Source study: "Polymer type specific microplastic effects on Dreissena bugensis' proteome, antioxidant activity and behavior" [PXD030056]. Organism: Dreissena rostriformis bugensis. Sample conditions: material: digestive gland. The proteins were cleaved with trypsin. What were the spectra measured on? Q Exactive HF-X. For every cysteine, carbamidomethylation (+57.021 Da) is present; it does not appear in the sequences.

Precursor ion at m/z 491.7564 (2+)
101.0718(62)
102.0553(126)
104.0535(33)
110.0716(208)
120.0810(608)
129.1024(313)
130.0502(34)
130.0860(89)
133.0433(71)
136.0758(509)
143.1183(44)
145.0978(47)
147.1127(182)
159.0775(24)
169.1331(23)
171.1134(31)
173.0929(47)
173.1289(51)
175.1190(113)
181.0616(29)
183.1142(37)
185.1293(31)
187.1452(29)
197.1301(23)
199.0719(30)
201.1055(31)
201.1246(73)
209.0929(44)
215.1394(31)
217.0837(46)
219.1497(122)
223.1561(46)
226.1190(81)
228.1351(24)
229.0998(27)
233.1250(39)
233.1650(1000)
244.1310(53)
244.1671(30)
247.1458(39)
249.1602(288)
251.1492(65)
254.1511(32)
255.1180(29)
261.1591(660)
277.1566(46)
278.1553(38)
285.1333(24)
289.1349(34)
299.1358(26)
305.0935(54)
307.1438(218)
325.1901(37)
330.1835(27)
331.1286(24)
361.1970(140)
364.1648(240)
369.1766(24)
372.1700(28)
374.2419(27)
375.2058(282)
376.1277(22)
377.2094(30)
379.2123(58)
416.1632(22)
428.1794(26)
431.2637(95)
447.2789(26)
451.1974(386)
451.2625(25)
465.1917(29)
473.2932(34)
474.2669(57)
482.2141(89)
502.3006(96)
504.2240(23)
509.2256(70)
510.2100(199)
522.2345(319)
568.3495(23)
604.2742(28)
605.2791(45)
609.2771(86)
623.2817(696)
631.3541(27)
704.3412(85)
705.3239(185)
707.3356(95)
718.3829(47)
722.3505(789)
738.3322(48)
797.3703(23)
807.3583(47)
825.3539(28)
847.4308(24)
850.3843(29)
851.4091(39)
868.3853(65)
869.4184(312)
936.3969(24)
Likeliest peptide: IFVTASGCK
Conf.: 99%
Close rivals: none
PTMs: only the fixed ones | Elemental formula: C43H71N11O13S | Calculated mass: 981.4954 Da | Mass error: +2.9 ppm | Bond coverage: 8 of 8 | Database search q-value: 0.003 | From protein: Adenosylhomocysteinase (DPMN_193102, A0A9D3Y3L3) | Residues the ladder does not order: none
Interpreted peaks: 120.0810 (immonium F) | 129.1024 (y1-H2O) | 130.0860 (y1-NH3) | 133.0433 (immonium C(cam)) | 145.0978 (int TA-CO) | 147.1127 (y1) | 159.0775 (int AS) | 173.0929 (int TA) | 173.1289 (int VT-CO) | 183.1142 (int VT-H2O) | 201.1246 (int VT) | 219.1497 (int FV-CO) | 233.1650 (a2) | 247.1458 (int FV) | 261.1591 (b2) | 289.1349 (y2-H2O) | 305.0935 (int SGC) | 307.1438 (y2) | 364.1648 (y3) | 376.1277 (int ASGC) | 451.1974 (y4) | 504.2240 (y5-H2O) | 522.2345 (y5) | 623.2817 (y6) | 704.3412 (y7-H2O) | 705.3239 (y7-NH3) | 722.3505 (y7) | 851.4091 (y8-H2O) | 869.4184 (y8)